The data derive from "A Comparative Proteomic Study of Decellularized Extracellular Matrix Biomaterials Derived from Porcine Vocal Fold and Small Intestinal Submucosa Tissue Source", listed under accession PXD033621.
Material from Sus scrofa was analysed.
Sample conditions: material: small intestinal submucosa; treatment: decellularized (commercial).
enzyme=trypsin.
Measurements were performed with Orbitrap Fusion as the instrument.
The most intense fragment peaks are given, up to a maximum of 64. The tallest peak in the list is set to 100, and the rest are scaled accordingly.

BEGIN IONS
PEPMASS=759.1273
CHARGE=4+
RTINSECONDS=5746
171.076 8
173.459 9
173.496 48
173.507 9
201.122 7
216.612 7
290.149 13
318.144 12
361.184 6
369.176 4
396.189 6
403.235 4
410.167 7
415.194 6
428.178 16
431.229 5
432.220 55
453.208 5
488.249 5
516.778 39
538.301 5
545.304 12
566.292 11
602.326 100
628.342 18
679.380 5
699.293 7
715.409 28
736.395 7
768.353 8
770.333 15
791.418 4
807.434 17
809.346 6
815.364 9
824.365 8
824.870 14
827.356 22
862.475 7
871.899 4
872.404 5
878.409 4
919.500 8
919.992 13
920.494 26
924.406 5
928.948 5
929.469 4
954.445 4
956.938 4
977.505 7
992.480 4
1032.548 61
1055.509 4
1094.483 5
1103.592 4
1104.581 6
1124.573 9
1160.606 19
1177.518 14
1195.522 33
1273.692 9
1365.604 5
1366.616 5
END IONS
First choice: GPSGEP(+15.99)GTAGPP(+15.99)GTP(+15.99)GPQGILGAP(+15.99)GFLGLP(+15.99)GSR, likely
Fragment annotation:
171.076: internal P(+15.99)G
216.612: y4 2+
318.144: internal P(+15.99)GF
369.176: internal PP(+15.99)GT
396.189: internal P(+15.99)GPQ
410.167: b5-H2O
415.194: y4-NH3
428.178: b5
431.229: internal P(+15.99)GFL
432.220: y4
453.208: internal P(+15.99)GPQG
488.249: internal P(+15.99)GFLG
516.778: y10 2+
545.304: y5
566.292: internal P(+15.99)GPQGI
602.326: y6
628.342: y13-H2O 2+
699.293: b8
715.409: y7
770.333: b9
809.346: b10-H2O
827.356: b10
862.475: y8
919.500: y9
919.992: y19 2+
920.494: y19 2+ isotope
924.406: b11
1032.548: y10
1094.483: b13
1103.592: y11
1160.606: y12
1177.518: b14-H2O
1195.522: b14
1273.692: y13
1365.604: b16
1366.616: b16 isotope